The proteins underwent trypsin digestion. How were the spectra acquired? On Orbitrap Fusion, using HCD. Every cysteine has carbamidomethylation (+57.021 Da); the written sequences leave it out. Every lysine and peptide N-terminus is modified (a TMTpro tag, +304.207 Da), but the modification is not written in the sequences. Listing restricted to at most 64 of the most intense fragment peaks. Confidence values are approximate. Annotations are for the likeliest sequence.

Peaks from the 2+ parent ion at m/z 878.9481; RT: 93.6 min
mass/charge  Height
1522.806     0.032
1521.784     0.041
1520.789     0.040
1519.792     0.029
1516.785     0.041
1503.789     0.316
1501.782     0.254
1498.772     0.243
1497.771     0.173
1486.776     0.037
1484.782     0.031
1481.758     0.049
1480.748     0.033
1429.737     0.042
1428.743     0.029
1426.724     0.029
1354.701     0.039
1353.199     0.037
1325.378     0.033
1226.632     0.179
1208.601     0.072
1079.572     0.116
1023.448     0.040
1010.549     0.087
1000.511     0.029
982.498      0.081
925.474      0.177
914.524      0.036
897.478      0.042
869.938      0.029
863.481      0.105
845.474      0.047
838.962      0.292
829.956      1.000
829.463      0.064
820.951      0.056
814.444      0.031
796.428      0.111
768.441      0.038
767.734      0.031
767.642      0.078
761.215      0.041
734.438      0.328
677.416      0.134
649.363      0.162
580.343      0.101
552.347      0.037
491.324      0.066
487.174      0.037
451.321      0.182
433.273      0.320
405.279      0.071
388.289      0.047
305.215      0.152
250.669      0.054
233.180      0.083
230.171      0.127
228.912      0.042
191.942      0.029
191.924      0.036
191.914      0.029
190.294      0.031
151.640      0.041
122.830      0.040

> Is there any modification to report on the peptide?
Yes. Modification list: phosphorylation on S3.

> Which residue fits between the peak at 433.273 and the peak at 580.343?
The gap comes to 147.070. The residue that fits is phenylalanine (F), residue mass 147.068.

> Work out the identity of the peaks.
451.32 y1 +K, 677.42 y3 +PE, 734.44 y4 +G, 863.48 y5 +E, 1010.55 y6 +F, 433.27 b1 +Q, 580.34 b2 +F, 1023.45 b5 +S(ph)FE, 845.47 y5-H2O, 1079.57 y7-H3PO4, 1226.63 y8-H3PO4, 649.36 b3-H3PO4, 796.43 b4-H3PO4, 925.47 b5-H3PO4, 982.50 b6-H3PO4, 1208.60 b8-H3PO4, 405.28 a1, 552.35 a2, 829.96 p-H3PO4++, 869.94 p-H2O++, 305.22 cleaved tag

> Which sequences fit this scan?
QFS(ph)FEGPEK
Probability correct: 0.99

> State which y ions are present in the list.
y1, y3, y4, y5 and y6.

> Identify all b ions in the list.
b1, b2 and b5.